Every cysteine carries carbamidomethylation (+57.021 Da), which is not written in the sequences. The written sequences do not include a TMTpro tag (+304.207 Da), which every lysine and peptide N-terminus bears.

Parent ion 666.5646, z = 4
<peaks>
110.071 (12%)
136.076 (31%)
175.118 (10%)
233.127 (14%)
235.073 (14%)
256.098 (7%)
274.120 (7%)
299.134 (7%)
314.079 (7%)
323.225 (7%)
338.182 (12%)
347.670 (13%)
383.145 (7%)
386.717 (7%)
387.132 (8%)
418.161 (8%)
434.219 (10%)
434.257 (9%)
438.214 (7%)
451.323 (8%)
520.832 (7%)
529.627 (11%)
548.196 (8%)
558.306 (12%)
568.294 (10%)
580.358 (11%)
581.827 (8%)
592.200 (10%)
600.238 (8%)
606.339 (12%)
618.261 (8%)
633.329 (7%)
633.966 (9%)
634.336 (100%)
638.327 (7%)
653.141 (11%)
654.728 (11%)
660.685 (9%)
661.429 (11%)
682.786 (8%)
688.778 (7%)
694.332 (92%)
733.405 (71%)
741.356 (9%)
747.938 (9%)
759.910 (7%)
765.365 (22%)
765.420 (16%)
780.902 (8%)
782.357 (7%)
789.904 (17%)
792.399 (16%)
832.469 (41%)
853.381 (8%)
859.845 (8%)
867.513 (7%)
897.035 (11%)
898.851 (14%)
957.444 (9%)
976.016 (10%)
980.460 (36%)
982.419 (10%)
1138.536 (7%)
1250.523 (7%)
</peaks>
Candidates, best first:
  EAEVVLCGGTESM(ox)SQAPYCVR | 99%
Calculated monoisotopic mass: 2662.2362 Da | Mass error: -2.6 ppm | Intensity explained: 51% | Backbone bonds with an ion: 10 of 20 | Residues the ladder does not order: A2-E3, C7-M13, S14-Q15, P17-Y18, C19-V20
Identified fragments: immonium Y (136.076), y1+ (175.118), internal SM(ox) (235.073), internal LC (274.120), y5++ (347.670), y3+ (434.219), b1+ (434.257), a3+ (606.339), b3+ (634.336), y5+ (694.332), b4+ (733.405), y6+ (765.365), b5+ (832.469), y15++ (859.845), y8+ (980.460)

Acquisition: Organism: Homo sapiens. Proteins were subjected to digestion with trypsin. Acquired on Orbitrap Astral with HCD.